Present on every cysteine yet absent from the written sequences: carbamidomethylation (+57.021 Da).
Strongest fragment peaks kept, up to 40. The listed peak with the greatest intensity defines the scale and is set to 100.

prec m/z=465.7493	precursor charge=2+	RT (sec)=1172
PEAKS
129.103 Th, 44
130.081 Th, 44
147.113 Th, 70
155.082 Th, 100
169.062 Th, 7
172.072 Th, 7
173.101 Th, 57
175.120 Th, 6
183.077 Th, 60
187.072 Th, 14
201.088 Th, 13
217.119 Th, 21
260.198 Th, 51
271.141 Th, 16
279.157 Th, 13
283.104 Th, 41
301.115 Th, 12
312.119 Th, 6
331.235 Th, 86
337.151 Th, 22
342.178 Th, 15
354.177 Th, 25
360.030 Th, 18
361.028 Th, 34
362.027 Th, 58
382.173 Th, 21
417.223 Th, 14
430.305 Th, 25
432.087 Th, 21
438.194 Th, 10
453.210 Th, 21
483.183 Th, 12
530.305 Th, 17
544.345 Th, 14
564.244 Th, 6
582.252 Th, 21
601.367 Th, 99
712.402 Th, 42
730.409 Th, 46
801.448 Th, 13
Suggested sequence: EAEGNVALK 99%
Modified residues: none
Error: +2.4 ppm
Intensity explained: 58%
Bond coverage: 8 of 8
Taxon: Brucella abortus
Observed mass: 929.484 Da
Order not fixed by the main ion series: none
Fragment ions: y1-18 = 129.103, y1 = 147.113, int(EG-18) = 169.062, int(GN) = 172.072, b2-18 = 183.077, int(EG) = 187.072, b2 = 201.088, y2 = 260.198, int(GNV) = 271.141, int(EGN-18) = 283.104, int(EGN) = 301.115, b3-18 = 312.119, y3 = 331.235, int(GNVA) = 342.178, y4 = 430.305, b5-18 = 483.183, y5 = 544.345, b6-18 = 582.252, y6 = 601.367, y7-18 = 712.402, y7 = 730.409, y8 = 801.448

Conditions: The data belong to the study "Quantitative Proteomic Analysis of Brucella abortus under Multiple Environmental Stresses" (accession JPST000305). Biological source: Brucella abortus. The sample: strain: 104-M; material: cells. Proteolytic enzyme: trypsin. The instrument used was Q Exactive.